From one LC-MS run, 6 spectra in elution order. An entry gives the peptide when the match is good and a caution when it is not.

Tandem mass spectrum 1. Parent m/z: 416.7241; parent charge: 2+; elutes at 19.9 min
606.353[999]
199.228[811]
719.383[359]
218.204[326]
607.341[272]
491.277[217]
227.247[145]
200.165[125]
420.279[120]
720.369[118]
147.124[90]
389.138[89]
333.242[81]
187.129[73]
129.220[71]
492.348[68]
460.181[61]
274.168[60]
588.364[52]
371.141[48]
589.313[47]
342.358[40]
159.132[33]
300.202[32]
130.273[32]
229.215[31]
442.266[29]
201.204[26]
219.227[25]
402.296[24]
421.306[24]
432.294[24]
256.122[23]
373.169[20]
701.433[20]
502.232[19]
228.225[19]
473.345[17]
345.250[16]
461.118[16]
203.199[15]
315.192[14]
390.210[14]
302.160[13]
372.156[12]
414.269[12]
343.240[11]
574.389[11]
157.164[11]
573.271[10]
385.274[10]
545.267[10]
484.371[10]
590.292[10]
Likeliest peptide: LLDASDAK (confidence 0.60) / other (confidence 0.40)
Observed mass: 831.434 Da
Fragment assignments: no assignments

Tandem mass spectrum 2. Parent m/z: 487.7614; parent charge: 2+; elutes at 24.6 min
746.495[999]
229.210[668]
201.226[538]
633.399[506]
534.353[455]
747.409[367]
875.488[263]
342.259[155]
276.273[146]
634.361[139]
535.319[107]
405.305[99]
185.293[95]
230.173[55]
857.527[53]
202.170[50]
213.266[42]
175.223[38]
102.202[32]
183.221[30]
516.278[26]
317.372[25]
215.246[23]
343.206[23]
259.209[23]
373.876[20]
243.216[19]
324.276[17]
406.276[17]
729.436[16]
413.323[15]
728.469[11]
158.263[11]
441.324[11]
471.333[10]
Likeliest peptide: VELVEETR (confidence 0.60) / other (confidence 0.40)
Observed mass: 973.508 Da
Fragment assignments: no assignments

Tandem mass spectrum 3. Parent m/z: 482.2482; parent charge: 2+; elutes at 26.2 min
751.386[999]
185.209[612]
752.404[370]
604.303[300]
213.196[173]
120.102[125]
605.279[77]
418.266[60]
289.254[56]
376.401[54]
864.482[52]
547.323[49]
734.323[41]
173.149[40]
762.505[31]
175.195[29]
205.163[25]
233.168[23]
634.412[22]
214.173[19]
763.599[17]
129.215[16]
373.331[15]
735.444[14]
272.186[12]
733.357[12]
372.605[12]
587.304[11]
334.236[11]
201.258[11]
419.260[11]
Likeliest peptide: VIFGEENR (confidence 0.60) / other (confidence 0.40)
Observed mass: 962.482 Da
Fragment assignments:
y6-17: 734.323

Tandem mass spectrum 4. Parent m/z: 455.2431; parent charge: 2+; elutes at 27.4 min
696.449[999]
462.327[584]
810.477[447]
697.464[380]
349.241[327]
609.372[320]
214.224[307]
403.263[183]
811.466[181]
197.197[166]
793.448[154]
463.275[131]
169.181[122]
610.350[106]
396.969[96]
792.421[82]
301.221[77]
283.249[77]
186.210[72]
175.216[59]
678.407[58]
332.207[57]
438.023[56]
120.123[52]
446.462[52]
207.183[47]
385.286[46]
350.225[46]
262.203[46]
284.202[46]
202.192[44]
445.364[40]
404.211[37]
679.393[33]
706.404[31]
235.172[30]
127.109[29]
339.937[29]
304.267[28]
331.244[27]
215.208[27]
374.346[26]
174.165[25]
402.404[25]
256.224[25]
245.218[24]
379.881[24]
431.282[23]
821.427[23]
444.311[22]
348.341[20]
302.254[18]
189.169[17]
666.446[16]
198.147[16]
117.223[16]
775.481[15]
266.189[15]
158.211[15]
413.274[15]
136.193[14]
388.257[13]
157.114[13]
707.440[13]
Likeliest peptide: VNSFLSSR (confidence 0.60) / other (confidence 0.40)
Observed mass: 908.472 Da
Fragment assignments: no assignments

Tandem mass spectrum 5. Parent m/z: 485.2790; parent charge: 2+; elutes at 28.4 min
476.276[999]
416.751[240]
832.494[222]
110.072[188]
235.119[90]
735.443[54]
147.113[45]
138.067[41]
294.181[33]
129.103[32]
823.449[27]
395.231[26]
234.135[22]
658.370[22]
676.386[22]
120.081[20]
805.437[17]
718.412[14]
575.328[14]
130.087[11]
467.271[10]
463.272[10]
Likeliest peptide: HPNIITFK (confidence 0.99)
Theoretical neutral mass: 968.5444 Da
Error: -0.9 ppm
Cleavages seen: 5 of 7
Observed mass: 968.543 Da
Fragment assignments:
immonium H: 110.072
immonium F: 120.081
y1-18: 129.103
y1-17: 130.087
y1: 147.113
b2: 235.119
y2: 294.181
y3: 395.231
y7(2+): 416.751
precursor-18(2+): 476.276
b5: 575.328
b6-18: 658.370
b6: 676.386
y6-17: 718.412
y6: 735.443
b7-18: 805.437
b7: 823.449
y7: 832.494

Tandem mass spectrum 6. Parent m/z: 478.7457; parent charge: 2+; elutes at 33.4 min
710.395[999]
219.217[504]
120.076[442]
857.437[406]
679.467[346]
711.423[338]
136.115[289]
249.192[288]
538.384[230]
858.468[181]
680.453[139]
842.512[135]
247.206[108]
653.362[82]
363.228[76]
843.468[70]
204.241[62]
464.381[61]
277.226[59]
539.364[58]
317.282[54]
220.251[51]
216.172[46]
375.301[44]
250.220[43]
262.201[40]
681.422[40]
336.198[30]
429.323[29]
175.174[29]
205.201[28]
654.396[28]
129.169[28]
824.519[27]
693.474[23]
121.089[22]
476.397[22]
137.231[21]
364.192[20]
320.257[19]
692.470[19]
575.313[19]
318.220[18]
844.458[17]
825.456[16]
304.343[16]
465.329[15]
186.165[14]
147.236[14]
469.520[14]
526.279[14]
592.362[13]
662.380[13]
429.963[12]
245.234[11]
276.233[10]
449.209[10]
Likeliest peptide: VFGDYLSR (confidence 0.60) / other (confidence 0.40)
Observed mass: 955.477 Da
Fragment assignments: no assignments

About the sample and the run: Fragmented by HCD. The peptides are synthetic standards.